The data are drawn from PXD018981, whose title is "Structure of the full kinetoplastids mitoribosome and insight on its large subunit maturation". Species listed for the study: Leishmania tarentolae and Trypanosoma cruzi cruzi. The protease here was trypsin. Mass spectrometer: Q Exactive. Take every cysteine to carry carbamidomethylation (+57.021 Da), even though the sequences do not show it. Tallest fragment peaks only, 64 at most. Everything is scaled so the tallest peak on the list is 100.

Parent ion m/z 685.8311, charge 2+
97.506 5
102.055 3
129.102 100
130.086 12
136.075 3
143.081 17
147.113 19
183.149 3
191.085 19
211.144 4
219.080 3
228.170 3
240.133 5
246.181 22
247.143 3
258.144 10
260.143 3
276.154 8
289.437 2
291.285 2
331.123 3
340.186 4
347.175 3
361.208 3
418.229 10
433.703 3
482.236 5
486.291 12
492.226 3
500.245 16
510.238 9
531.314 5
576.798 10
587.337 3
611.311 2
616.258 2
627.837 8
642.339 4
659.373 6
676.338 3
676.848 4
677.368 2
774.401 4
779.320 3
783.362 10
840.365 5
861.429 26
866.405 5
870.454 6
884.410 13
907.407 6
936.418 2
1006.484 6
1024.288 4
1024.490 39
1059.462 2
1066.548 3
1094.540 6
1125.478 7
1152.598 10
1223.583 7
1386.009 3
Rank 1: SMKYSDQLGDVK (probable)
Elemental formula: C58H95N15O21S | Intensity explained: 64% | Bond coverage: 10 of 11 | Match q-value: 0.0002 | Measured neutral mass: 1369.648 Da | Stretches of unproven order: S1-M2
Ion assignments: y1 147.113 | y2 246.181 | y3 361.208 | y4 418.229 | y5 531.314 | y6 659.373 | y7 774.401 | y8 861.429 | y9 1024.490 | y10 1152.598 | y10 2+ 576.798 | b2 219.080 | b3 347.175 | b4 510.238 | b7 840.365 | b10 1125.478 | y1-H2O 129.102 | y1-NH3 130.086 | y2-H2O 228.170 | y6-NH3 642.339 | y9-H2O 1006.484 | b4-H2O 492.226 | b8-NH3 936.418 | a2 191.085 | MK internal 260.143 | SDQ internal 331.123 | immonium Y 136.075
Another precursor seems to contribute: DRLDGPETPLEK (2+), giving y2 276.154 | y4 486.291 | b4 500.245 | y5 587.337 | b7 783.362 | y8 870.454 | b8 884.410 | b10 1094.540 | b11 1223.583